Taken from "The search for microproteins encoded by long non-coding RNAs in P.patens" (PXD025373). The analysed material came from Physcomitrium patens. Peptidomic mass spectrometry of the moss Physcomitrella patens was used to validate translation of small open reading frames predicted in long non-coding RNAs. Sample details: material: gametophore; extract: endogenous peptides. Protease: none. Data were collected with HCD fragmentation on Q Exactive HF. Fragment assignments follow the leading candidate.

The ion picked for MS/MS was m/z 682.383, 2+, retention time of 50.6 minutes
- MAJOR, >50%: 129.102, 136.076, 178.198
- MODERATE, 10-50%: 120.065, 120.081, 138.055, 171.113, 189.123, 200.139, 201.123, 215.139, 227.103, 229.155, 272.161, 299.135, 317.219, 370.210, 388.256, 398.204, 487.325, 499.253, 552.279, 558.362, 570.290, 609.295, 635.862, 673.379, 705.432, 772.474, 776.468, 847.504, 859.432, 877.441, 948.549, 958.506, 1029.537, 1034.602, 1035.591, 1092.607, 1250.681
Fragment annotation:
m/z 120.08: imm(F)
m/z 171.11: b2
m/z 189.12: y2
m/z 200.14: AK internal
m/z 272.16: b3
m/z 317.22: y3
m/z 388.26: y4
m/z 398.20: b5-H2O
m/z 487.33: y5
m/z 499.25: b6-H2O
m/z 558.36: y6
m/z 570.29: b7-H2O
m/z 635.86: b14-H2O^2
m/z 673.38: precursor-H2O^2
m/z 705.43: y7
m/z 776.47: y8
m/z 847.50: y9
m/z 859.43: b10-H2O
m/z 877.44: b10
m/z 948.55: y10
m/z 958.51: b11-H2O
m/z 1029.54: b12-H2O
m/z 1035.59: y11
m/z 1092.61: y12
m/z 1250.68: y14
Assignment: LGTGSTAAFAVAKIG (99%)
Modified residues: none; Share of listed intensity explained: 54%; Backbone bonds with an ion: 13 of 14; Order taken from the database: I14-G15